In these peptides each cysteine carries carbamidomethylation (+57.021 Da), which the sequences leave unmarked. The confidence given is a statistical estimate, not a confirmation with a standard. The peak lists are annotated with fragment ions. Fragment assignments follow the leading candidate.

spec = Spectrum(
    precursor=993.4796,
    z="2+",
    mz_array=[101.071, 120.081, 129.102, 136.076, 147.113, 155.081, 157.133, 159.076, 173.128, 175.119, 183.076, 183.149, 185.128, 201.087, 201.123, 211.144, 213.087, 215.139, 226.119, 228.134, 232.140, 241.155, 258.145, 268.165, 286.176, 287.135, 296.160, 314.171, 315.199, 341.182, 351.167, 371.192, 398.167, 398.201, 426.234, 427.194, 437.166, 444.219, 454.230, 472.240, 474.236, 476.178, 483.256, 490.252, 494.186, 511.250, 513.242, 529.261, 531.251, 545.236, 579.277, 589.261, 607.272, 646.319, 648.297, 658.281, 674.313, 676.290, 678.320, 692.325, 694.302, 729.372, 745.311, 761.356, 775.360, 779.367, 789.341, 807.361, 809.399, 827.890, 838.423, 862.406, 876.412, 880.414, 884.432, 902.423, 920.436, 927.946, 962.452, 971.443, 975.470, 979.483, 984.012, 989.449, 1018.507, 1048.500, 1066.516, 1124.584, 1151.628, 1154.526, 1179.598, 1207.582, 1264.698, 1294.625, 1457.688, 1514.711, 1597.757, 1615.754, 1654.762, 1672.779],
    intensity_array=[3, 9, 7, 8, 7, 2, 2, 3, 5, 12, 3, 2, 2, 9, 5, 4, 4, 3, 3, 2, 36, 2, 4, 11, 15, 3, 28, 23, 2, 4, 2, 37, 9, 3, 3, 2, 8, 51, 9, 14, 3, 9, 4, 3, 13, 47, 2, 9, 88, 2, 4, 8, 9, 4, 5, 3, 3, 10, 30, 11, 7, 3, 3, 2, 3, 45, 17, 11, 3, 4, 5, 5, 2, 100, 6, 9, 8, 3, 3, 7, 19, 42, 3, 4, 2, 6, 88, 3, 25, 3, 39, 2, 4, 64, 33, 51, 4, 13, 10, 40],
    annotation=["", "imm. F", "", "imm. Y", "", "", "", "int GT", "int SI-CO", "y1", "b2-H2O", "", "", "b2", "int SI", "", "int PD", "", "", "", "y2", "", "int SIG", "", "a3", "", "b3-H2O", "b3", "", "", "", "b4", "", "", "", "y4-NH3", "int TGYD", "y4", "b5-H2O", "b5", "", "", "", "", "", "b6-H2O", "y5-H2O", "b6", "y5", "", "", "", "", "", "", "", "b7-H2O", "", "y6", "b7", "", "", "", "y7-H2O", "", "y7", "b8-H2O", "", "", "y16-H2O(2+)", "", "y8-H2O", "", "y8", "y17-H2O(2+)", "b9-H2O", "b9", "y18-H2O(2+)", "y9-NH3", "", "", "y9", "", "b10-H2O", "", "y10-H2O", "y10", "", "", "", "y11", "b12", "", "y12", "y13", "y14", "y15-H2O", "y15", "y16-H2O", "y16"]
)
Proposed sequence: (ac)-ASIGTGYDLSVTTFSPDGR (prob. 99%)
Modifications: acetylation on the N-terminus
Chemical formula: C86H132N22O32
Calculated monoisotopic mass: 1984.9378 Da
Precursor error: +3.4 ppm
Bonds covered: 16 of 18
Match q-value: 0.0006
Neutral mass: 1984.945 Da

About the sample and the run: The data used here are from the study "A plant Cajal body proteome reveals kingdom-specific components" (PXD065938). Sample origin: Nicotiana benthamiana. Conditions of this sample: material: leaf nuclear fractions and isolated Cajal bodies; extract: fluorescence-activated sorted nuclei and particles, crosslink reversed; method: label-free, Orbitrap Exploris 480, top20 HCD; pooled peak list. enzyme=trypsin. Multiply charged fragments may be listed at their singly charged m/z, since the data were charge-deconvoluted.